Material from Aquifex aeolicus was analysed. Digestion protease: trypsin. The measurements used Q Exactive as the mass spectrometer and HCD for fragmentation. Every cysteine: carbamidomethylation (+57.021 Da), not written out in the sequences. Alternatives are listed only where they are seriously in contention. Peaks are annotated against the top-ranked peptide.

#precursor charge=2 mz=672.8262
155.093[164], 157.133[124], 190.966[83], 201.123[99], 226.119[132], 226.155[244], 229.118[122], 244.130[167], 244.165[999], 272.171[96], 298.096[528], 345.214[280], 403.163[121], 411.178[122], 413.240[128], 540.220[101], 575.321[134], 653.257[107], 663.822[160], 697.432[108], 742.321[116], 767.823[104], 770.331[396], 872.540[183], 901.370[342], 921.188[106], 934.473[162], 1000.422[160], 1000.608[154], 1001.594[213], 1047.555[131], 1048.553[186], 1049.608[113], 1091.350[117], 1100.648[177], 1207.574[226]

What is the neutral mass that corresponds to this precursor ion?
1343.638 Da [(m/z − 1.00728) × 2].

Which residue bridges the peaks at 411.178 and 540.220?
Observed difference: 129.042. Matching residue: glutamate (E). Residue mass: 129.043.

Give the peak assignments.
201.12  internal VT
226.16  y2-H2O
244.17  y2
298.10  b2
345.21  y3
403.16  internal CIE
411.18  b3
540.22  b4
575.32  y5
653.26  b5-H2O
663.82  p-H2O++
770.33  b6
901.37  b7
934.47  y8
1047.56  y9

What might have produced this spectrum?
HCIEMVMVTPK [high]

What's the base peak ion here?
m/z 244.165, ion y2, the last 2 residues (PK), charge 1+.

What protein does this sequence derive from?
Ferredoxin oxidoreductase 2 subunit ForD (forD2, O67232), residues 63 to 73.

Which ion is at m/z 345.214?
Peak m/z 345.214 -> y3: the last 3 residues (TPK), charge 1+.

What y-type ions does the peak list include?
y2, y3, y5, y8 and y9.